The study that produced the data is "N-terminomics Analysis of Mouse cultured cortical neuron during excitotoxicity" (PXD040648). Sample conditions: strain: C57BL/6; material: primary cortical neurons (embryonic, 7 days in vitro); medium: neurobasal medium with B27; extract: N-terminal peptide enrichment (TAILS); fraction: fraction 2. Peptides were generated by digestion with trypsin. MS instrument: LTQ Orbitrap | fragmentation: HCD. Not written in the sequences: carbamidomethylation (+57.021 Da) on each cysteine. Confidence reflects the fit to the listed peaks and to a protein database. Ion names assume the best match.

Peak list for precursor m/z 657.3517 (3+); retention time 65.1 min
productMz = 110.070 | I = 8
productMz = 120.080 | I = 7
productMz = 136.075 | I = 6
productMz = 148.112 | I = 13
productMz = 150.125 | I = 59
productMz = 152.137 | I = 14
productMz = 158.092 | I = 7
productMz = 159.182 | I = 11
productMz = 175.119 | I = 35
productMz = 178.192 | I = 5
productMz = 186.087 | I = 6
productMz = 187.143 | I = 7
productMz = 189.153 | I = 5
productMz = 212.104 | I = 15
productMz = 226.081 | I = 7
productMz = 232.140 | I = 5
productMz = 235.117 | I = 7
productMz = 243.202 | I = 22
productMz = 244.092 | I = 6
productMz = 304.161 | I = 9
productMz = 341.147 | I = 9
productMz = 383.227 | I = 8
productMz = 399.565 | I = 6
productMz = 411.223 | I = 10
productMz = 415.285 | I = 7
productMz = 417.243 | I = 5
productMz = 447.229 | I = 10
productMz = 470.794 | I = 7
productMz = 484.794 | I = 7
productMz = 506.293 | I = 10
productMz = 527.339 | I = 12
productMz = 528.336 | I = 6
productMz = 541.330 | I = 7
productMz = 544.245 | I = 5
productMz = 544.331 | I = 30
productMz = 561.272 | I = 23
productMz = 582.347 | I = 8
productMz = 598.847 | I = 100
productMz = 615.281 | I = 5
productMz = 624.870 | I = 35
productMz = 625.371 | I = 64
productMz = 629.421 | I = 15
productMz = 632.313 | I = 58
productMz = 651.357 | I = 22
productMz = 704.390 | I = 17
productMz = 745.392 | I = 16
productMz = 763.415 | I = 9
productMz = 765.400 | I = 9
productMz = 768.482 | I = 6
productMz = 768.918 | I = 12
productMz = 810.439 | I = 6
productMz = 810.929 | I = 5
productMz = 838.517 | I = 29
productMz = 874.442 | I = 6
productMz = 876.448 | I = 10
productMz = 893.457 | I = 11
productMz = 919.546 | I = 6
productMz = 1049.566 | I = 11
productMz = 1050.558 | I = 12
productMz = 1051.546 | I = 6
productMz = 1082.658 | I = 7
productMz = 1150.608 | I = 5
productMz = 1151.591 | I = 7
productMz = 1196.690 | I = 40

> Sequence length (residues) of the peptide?
17 residues.

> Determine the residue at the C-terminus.
R, that is, arginine.

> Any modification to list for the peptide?
Yes. To be listed: a deuterated dimethyl label on the N-terminus.

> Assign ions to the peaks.
y1 175.119; y2 304.161; y3 417.243; y5 651.357; y6 765.400; y7 893.457; y7++ 447.229; y9 1049.566; y10 1150.608; y1-NH3 158.092; y7-NH3 876.448; a1 152.137; imm. H 110.070; imm. F 120.080

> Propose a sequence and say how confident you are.
[Dimethyl:2H(4)]-FTLNPNTTGVQNPHIER, probability 0.90

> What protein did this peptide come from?
Dual specificity mitogen-activated protein kinase kinase 4 (Map2k4, P47809), residues 57 to 73.

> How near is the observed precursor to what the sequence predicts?
Theoretical m/z 657.3513; mass error +0.7 ppm.

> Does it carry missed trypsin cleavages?
No missed sites.